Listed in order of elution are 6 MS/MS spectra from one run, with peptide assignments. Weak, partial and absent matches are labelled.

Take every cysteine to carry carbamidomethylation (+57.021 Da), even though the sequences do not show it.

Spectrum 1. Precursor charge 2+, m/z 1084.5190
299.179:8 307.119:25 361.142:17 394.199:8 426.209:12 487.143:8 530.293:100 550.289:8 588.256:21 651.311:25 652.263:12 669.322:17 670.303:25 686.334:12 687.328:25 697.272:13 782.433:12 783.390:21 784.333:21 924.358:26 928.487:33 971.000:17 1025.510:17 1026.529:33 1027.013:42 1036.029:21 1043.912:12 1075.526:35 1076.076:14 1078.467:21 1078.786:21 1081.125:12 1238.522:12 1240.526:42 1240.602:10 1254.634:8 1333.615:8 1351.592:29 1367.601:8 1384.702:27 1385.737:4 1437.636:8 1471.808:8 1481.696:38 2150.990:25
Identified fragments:
y5: 530.293
y7: 784.333
y13: 1481.696
b6: 588.256
b7: 687.328
b13: 1384.702
y12-NH3: 1351.592
b7-H2O: 669.322
b7-NH3: 670.303
b8-NH3: 783.390
Proposed sequence: LNSGTDVLQSQQISS[Phospho]PAQSK
Est. probability: 0.85
Other contenders: LNSGTDVLQSQQIS[Phospho]SPAQSK 0.05
Chemical formula: C86H147N26O37P; Error: +3.5 ppm; Bond coverage: 4 of 19; Observed mass: 2167.023 Da

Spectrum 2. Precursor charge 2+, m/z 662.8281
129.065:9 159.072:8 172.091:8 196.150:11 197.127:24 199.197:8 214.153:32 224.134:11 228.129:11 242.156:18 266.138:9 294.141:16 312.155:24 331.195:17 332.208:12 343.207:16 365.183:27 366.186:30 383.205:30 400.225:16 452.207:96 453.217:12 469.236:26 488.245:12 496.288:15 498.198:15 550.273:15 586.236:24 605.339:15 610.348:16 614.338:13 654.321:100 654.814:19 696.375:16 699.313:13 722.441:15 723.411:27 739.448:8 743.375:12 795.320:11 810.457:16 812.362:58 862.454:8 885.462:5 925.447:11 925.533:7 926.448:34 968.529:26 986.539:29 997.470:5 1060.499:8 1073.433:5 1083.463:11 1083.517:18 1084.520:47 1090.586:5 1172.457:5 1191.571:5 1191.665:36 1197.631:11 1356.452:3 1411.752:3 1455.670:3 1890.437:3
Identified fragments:
y3: 331.195
y4: 498.198
y7: 812.362
y8: 925.447
y10: 1083.517
b2: 242.156
b4: 400.225
b3-NH3: 312.155
b5-NH3: 496.288
b7-NH3: 723.411
a2: 214.153
p-NH3++: 654.321
Proposed sequence: QISALNISS[Phospho]PSK
Est. probability: 0.75
Other contenders: QISALNISSPS[Phospho]K 0.10
Observed mass: 1323.642 Da

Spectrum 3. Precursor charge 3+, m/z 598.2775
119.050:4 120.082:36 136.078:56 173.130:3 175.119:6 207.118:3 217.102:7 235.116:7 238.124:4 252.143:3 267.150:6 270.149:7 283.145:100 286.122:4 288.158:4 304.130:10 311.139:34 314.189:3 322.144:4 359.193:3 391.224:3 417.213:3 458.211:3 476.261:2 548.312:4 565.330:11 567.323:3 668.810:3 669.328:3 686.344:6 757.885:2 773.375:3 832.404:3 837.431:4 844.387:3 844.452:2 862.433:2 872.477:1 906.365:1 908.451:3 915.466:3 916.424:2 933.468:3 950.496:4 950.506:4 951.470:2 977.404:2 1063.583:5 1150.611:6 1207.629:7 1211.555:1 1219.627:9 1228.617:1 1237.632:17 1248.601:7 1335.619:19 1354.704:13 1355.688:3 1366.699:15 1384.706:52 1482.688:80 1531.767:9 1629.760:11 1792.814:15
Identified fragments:
y1: 175.119
y4: 565.330
y11: 1248.601
y12: 1335.619
y13: 1482.688
y14: 1629.760
b2: 311.139
b3: 458.211
y2-NH3: 314.189
y4-NH3: 548.312
y9-H3PO4: 950.496
y10-H3PO4: 1063.583
y11-H3PO4: 1150.611
y12-H3PO4: 1237.632
y13-H3PO4: 1384.706
y14-H3PO4: 1531.767
a2: 283.145
p: 1792.814
internal SSL: 288.158
internal SSLA: 359.193
imm(F): 120.082
imm(Y): 136.078
Proposed sequence: YFFSSLAASSS[Phospho]PHRR
Est. probability: 0.60
Other contenders: YFFSSLAAS[Phospho]SSPHRR 0.15; YFFSSLAASS[Phospho]SPHRR 0.15; YFFSS[Phospho]LAASSSPHRR 0.10
Observed mass: 1791.811 Da

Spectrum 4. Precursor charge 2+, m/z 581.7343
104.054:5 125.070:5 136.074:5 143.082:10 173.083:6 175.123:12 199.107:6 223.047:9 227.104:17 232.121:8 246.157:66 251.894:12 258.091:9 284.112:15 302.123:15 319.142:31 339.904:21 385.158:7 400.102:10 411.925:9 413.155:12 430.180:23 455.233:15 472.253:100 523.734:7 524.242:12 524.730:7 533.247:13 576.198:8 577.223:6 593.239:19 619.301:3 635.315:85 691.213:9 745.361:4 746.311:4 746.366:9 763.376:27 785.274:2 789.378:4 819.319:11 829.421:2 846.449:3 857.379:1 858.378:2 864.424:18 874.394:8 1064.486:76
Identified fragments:
y2: 246.157
y4: 472.253
y5: 635.315
y6: 763.376
y7: 864.424
b5: 691.213
y6-H2O: 745.361
b4-H3PO4: 430.180
b5-H3PO4: 593.239
internal PE-CO: 199.107
internal PE: 227.104
imm(M): 104.054
imm(Y): 136.074
Proposed sequence: S[Phospho]MTQYPEAR
Est. probability: 0.99
Chemical formula: C45H72N13O19PS; Error: +1.3 ppm; Bond coverage: 5 of 8; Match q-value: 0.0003; Observed mass: 1161.454 Da

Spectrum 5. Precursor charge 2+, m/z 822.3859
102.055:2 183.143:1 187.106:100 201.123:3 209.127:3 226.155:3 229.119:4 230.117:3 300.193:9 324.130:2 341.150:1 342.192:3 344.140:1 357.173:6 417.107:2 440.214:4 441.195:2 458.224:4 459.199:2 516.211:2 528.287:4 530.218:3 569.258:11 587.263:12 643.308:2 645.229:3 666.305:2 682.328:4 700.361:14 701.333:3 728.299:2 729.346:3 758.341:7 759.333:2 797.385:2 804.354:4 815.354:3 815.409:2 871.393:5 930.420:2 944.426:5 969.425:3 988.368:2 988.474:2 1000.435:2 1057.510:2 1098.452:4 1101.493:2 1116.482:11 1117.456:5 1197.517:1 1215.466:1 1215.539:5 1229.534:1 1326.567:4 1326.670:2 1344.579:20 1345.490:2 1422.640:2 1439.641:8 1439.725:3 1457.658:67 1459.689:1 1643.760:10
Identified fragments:
y8: 1057.510
y10: 1229.534
y11: 1344.579
y12: 1457.658
y12++: 729.346
b2: 187.106
b3: 300.193
b6: 587.263
y11-H2O: 1326.567
y12-H2O: 1439.641
b6-H2O: 569.258
p: 1643.760
internal SL: 201.123
internal LD: 229.119
imm(E): 102.055
Proposed sequence: VSLDGDFLQET[Phospho]LAR
Est. probability: 0.85
Other contenders: anything else 0.15
Chemical formula: C68H111N18O27P; Error: -1.9 ppm; Bond coverage: 4 of 13; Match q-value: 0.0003; Observed mass: 1642.757 Da

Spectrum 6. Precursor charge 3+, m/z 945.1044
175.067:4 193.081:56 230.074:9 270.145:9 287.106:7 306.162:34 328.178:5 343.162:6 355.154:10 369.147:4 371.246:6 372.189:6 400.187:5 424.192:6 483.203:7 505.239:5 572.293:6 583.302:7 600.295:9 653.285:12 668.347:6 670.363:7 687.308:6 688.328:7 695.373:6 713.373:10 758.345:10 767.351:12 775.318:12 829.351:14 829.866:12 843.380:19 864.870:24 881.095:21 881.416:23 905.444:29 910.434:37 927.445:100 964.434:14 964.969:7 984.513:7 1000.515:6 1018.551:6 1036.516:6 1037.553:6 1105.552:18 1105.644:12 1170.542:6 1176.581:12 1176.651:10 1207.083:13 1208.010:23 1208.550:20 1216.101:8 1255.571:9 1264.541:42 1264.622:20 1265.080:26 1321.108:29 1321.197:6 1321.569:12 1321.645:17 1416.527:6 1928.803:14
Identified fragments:
y2: 193.081
y3: 306.162
y9: 905.444
y10: 1018.551
y11: 1105.552
y12: 1176.581
b6: 653.285
b7: 767.351
b12: 1416.527
b14++: 829.351
b15++: 864.870
b17: 1928.803
b22++: 1208.010
b24++: 1321.108
y2-H2O: 175.067
y7-NH3: 688.328
y10-H2O: 1000.515
y23-H2O++: 1265.080
b9-H3PO4: 964.434
b23-H2O++: 1255.571
internal LND: 343.162
Proposed sequence: SAQQHTNQS[Phospho]PEQQLASLSLNDGLISS
Est. probability: 0.85
Other contenders: anything else 0.15
Chemical formula: C113H186N35O48P; Error: -0.5 ppm; Bond coverage: 10 of 25; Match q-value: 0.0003; Observed mass: 2832.291 Da

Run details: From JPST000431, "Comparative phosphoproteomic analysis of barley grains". The study asks how abscisic acid signalling through protein phosphorylation changes during after-ripening, when barley seed dormancy is lost. Phosphoproteomes of embryos from barley grains were compared. Experimental condition: organism: Hordeum vulgare; material: seed embryo; extract: phosphopeptide enrichment (HAMMOC). enzyme=trypsin. The measurements were made on TripleTOF 5600.